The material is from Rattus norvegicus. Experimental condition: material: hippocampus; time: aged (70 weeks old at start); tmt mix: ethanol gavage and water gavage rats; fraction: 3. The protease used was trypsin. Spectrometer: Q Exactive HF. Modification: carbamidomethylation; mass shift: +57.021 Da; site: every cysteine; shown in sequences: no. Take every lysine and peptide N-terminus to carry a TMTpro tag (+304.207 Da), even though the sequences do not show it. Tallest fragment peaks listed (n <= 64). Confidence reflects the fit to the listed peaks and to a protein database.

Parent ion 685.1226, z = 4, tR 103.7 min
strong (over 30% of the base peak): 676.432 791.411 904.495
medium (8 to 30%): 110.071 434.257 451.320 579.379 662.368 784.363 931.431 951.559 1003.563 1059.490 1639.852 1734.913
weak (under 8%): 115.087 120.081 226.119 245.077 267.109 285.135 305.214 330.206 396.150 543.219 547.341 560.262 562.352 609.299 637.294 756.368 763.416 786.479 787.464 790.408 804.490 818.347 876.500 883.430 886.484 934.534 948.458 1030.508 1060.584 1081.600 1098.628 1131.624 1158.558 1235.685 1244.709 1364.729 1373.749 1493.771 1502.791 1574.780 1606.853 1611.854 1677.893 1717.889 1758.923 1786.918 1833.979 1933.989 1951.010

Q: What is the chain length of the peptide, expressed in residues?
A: 18 residues long.

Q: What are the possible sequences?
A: ELDELVGAIEEHFFQPQK
Certainty: 99%

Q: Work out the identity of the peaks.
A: 791.411 b4, 676.432 y3, 904.495 b5, 662.368 b3, 451.320 y1, 1734.913 y12, 110.071 H immonium, 951.559 y5, 579.379 y2, 1639.852 b12, 1003.563 b6, 434.257 b1, 1131.624 b8, 1786.918 b13, 763.416 a4, 562.352 y2-NH3, 787.464 y4-NH3, 1060.584 b7, 547.341 b2, 1098.628 y6, 1235.685 y7, 876.500 a5, 1933.989 b14, 1502.791 b11, 1717.889 y12-NH3, 1833.979 y13, 804.490 y4, 786.479 y4-H2O, 120.081 F immonium, 1611.854 a12, 1758.923 a13, 285.135 internal HF, 396.150 internal EEH, 886.484 b5-H2O, 1677.893 y11, 267.109 internal EH, 1493.771 y9, 1606.853 y10, 245.077 internal DE, 226.119 internal QP, 1244.709 b9, 560.262 internal HFFQ, 305.214 cleaved tag, 1364.729 y8, 543.219 internal EEHF, 934.534 y5-NH3, 1373.749 b10, 330.206 y3-NH3²⁺, 1081.600 y6-NH3

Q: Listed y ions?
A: y1, y2, y3, y4, y5, y6, y7, y8, y9, y10, y11, y12 and y13.

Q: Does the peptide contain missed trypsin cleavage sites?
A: No site was missed.

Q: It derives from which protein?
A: Phosphoglucomutase 2 (Pgm2, F7FLB2), residues 618 to 635.